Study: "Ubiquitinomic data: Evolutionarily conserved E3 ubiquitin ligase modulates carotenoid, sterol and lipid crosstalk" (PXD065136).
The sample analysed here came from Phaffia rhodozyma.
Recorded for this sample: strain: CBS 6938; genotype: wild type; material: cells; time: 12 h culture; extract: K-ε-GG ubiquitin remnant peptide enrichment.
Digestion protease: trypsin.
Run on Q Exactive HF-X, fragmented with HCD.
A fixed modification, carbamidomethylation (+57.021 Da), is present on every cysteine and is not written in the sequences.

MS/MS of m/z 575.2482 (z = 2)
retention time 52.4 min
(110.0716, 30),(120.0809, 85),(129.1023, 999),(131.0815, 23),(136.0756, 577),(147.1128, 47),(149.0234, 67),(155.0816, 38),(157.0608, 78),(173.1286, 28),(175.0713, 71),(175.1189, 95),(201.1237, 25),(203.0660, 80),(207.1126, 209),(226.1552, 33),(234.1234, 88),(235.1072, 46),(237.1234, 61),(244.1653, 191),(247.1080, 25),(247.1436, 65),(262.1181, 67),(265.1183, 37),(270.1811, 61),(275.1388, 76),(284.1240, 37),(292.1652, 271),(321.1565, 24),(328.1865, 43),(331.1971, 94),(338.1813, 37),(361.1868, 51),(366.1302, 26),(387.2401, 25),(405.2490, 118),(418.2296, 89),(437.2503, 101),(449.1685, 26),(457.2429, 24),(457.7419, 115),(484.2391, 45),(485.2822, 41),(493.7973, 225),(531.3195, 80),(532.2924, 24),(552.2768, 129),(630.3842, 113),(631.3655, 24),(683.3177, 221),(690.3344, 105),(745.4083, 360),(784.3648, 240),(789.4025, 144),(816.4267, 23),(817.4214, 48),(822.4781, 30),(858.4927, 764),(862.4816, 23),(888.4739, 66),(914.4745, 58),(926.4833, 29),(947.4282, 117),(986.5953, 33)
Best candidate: SDYTMDVYR
ID confidence: 99%
Formula: C49H72N12O18S
Precursor error: +0.9 ppm
Cleavages seen: 7 of 8
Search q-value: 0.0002
Protein: Tyrosine--tRNA ligase (A0A0F7SRF6)
Observed mass: 1148.482 Da
Labelled peaks:
136.08	immonium Y
175.07	a2
175.12	y1
203.07	b2
321.16	y2-NH3
338.18	y2
366.13	b3
437.25	y3
449.17	b4-H2O
552.28	y4
683.32	y5
784.36	y6
947.43	y7
Looks chimeric with: YKIDVLSSPK, charge 2, m/z 575.33; its peaks: y1 147.11, y2 244.17, b2 292.17, y3 331.20, b3 405.25, y4 418.23, y6 630.38, y7 745.41, y8 858.49